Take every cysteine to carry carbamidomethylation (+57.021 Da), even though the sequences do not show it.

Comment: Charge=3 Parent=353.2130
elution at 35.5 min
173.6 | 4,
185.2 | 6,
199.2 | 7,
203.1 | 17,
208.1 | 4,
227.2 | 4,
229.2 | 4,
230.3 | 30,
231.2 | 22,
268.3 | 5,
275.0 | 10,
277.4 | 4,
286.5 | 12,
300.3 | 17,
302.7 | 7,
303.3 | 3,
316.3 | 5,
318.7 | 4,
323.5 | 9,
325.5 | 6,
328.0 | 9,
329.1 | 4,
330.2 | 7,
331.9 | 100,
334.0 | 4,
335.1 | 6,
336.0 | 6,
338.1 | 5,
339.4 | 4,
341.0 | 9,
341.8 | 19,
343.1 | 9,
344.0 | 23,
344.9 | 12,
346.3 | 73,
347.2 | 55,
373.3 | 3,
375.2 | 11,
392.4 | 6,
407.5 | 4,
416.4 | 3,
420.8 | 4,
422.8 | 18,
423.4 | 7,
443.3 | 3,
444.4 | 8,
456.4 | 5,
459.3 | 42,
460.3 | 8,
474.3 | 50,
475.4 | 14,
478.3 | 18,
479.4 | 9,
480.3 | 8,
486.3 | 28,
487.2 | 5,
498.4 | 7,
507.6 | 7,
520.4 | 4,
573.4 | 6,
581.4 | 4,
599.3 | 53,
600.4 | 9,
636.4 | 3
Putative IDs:
* AITEALLAQK: 65%
* KVEELLAQK: 30%
Neutral mass: 1056.617 Da
Peak labels, taking the likeliest candidate: 185.2 -> b2, 230.3 -> y4++, 275.0 -> y2, 300.3 -> b6++, 346.3 -> y3, 459.3 -> y4, 460.3 -> y4 iso1, 486.3 -> b5, 487.2 -> b5 iso1, 599.3 -> b6, 600.4 -> b6 iso1

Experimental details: Species of origin: Magallana gigas. Experimental condition: material: gill mitochondria; extract: phosphoprotein-enriched mitochondrial proteins. The digest was prepared with trypsin. Frag. method: CID. Fragments were measured at unit resolution, so match them within 0.5 m/z.